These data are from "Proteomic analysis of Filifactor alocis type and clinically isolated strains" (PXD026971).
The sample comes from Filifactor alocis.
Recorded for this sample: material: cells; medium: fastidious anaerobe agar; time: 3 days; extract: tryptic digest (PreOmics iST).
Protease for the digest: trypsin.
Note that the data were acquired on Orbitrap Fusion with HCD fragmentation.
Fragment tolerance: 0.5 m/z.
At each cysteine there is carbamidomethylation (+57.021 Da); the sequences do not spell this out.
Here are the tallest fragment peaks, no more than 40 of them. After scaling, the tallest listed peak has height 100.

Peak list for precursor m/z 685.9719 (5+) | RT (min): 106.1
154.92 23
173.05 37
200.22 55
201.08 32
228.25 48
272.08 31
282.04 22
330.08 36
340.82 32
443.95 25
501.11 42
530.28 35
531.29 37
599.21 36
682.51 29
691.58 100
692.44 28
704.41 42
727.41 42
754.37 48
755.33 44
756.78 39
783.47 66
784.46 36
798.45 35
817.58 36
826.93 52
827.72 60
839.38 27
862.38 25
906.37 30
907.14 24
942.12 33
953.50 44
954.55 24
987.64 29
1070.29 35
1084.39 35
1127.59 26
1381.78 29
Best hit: AEELGVTPLATIVSYASAGVDPSIMGIGPVPASKK
Estimated probability: 0.90
Could also be: n/a
Modified residues: none
Error: +2.0 ppm
Cleavages seen: 11 of 34
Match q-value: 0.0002
Protein: Acetyl-CoA acetyltransferase (HMPREF0389_00745, D6GPX2)
Protein positions: 264-298
Observed mass: 3424.823 Da
Order taken from the database: A1-E3, L4-V6, T7-L9, A10-A16, V20-I24, G26-I27, G28-V30, P31-K35
Ions assigned: 530.28 = y5, 783.47 = y8, 953.50 = y10, 1084.39 = y11, 798.45 = y16^2+, 826.93 = y17^2+, 862.38 = y18^2+, 906.37 = y19^2+, 839.38 = y26^3+, 330.08 = b3, 599.21 = b6, 173.05 = a2, 691.58 = y14^2+ or b14^2+, 1381.78 = y14 or b14, 784.46 = y8 isotope, 954.55 = y10 isotope